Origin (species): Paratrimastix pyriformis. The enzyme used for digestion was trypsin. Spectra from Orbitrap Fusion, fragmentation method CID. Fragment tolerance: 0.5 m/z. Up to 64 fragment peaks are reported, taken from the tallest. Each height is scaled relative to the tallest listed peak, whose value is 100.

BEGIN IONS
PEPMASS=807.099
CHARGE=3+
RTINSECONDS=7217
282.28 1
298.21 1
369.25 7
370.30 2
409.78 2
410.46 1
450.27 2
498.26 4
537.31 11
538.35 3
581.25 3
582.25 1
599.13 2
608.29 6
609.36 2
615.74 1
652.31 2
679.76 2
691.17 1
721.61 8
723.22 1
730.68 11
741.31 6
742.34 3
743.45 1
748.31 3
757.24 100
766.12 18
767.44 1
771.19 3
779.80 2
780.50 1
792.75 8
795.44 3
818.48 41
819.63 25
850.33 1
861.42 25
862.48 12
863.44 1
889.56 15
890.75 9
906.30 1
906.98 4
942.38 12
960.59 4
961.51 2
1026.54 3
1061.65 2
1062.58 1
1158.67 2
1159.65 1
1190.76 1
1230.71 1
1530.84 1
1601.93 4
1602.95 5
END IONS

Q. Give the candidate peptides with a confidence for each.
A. [TMT6plex]-DGAFAGIPAEAETAAPIAPAPPR
Confidence in the match: high
Close rivals: none

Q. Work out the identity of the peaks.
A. {"y3": 369.25, "y3 M+1": 370.30, "y8 2+": 409.78, "y5": 537.31, "y5 M+1": 538.35, "y6": 608.29, "y6 M+1": 609.36, "y7 or b13-H2O 2+": 721.61, "b13 2+": 730.68, "b6": 748.31, "b14-H2O 2+": 757.24, "b14 2+": 766.12, "y8": 818.48, "y8 M+1": 819.63, "b7": 861.42, "b7 M+1": 862.48, "y9": 889.56, "y9 M+1": 890.75, "b18 2+": 942.38, "y10": 960.59, "y10 M+1": 961.51, "y11": 1061.65, "y11 M+1": 1062.58, "b10": 1158.67, "b10 M+1": 1159.65, "b14": 1530.84, "b15": 1601.93}